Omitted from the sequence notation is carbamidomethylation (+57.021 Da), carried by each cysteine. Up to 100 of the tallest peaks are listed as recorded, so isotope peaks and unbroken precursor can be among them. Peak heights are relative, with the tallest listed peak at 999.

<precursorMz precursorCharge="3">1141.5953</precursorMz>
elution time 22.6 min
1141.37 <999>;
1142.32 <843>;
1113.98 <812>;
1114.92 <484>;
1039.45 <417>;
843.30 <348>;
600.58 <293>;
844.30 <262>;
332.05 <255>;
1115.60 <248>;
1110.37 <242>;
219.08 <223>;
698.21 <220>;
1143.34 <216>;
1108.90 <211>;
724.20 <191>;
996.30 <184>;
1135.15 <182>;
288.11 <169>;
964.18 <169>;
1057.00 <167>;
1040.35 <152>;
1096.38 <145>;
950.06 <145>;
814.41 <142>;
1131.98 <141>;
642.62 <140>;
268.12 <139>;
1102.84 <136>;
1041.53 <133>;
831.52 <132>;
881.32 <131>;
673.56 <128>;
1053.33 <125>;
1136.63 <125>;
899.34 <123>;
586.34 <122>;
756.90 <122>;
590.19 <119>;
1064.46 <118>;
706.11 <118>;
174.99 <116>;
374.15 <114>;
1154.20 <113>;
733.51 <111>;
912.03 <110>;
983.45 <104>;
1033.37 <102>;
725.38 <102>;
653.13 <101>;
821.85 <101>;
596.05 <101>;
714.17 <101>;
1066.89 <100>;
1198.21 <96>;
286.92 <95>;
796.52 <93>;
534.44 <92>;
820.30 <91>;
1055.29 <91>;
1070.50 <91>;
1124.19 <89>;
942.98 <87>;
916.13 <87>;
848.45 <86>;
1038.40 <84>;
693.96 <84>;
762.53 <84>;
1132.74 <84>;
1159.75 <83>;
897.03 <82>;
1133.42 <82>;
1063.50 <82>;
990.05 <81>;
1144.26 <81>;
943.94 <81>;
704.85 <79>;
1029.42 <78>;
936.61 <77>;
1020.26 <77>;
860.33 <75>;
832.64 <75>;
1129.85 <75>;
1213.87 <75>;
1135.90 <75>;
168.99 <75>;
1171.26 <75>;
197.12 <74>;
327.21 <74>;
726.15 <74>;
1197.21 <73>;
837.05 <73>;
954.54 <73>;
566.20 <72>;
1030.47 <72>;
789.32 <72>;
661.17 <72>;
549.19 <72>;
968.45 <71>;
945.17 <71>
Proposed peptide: SMIVTSSSTSTITKPAPAPVAPTSAPVPEQN[Deamidated]GVAK
Confidence in the match: long shot
Could also be: nothing close
Measured neutral mass: 3421.764 Da
Annotated peaks:
219.08 → b2
332.05 → b3
374.15 → y4
843.30 → y8
916.13 → y19++
1039.45 → y10
1040.35 → y10 isotope
1064.46 → y22++ or b11-H2O
1113.98 → b23++
1171.26 → y24++

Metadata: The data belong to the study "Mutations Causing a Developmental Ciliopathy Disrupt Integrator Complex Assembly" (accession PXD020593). Organisms in this study: Drosophila melanogaster and Homo sapiens. Experimental condition: strain: S2. Enzyme: trypsin. Recorded on Orbitrap Fusion. Fragment m/z values are accurate only to about 0.5.